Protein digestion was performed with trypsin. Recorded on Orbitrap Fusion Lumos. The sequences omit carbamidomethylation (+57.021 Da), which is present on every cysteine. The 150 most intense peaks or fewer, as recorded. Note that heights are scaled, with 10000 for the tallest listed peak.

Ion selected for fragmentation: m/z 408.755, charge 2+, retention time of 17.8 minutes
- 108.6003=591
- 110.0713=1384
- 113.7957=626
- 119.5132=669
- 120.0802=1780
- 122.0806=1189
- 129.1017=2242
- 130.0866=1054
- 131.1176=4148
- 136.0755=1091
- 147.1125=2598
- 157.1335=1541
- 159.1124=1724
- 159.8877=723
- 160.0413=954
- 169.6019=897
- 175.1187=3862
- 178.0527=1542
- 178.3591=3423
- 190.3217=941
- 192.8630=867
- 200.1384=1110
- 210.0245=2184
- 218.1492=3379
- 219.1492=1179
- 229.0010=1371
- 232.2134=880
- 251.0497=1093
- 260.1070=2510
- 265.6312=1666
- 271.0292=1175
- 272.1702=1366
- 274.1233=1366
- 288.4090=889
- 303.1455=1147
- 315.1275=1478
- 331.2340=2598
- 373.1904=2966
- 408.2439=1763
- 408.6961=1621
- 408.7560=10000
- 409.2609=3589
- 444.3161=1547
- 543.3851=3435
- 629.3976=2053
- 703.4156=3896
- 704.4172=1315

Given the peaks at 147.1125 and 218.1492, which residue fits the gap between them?
Observed 71.0367, residue mass 71.0371, matched to alanine (A).

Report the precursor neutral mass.
815.495 Da, where the mass equals 2 times (m/z − 1.00728).

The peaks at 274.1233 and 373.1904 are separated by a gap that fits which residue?
With a residue mass of 99.0684, valine (V) matches the gap of 99.0671.

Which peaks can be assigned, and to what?
408.76  precursor²⁺
703.42  y6
409.26  precursor²⁺ 13C
543.39  y5
218.15  y2
373.19  b3
147.11  y1
331.23  y3
129.10  y1-H2O
444.32  y4
274.12  b2
704.42  y6 13C
200.14  y2-H2O
130.09  y1-NH3

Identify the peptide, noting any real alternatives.
LCVIIAK (99%)